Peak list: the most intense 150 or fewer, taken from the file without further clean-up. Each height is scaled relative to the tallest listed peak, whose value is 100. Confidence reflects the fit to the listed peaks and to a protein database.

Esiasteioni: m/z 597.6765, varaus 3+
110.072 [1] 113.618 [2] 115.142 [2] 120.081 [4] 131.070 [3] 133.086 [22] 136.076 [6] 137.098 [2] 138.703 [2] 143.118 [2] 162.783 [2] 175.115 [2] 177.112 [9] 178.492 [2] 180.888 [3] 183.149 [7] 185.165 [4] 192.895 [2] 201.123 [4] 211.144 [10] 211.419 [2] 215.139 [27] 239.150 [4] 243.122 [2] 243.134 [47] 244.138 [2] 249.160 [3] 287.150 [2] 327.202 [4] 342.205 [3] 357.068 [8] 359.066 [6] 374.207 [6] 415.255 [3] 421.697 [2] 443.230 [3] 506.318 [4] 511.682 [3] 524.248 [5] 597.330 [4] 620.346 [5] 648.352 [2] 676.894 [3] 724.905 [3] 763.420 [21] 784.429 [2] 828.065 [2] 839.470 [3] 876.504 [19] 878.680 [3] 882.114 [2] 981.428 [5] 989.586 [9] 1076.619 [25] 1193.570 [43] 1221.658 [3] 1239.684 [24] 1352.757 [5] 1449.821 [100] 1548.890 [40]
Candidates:
#1 IEVPLYSLLEQTHLK[Label:13C(6)15N(2)] (prob. 99%)
Precursor error: +0.4 ppm
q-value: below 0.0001
Protein match: Heat shock protein 105 kDa (HSPH1, Q92598)
Protein positions: 317-331
Residues the ladder does not order: E10-Q11, T12-K15
Matched peaks:
110.072: Imm-H
136.076: Imm-Y
183.149: PL-CO internal
201.123: SL internal
211.144: PL internal
215.139: a2+
243.134: b2+
244.138: b2+ iso1
342.205: b3+
374.207: PLY internal
506.318: y4+
620.346: y10++
676.894: y11++
763.420: y6+
784.429: b7-H2O+
839.470: y14++
876.504: y7+
989.586: y8+
1076.619: y9+
1239.684: y10+
1352.757: y11+
1449.821: y12+
1548.890: y13+

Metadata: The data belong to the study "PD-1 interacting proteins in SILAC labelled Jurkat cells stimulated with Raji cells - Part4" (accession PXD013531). The analysed material came from Homo sapiens. Experimental condition: strain: Jurkat T cells with heavy-labelled Raji B cells; material: PD-1-OST affinity-purified complexes from cell lysate; extract: Strep-Tactin affinity purification. The protease here was trypsin. For these measurements the instrument was Orbitrap Fusion Lumos. The software merged each recognised isotope cluster into one peak at charge 1.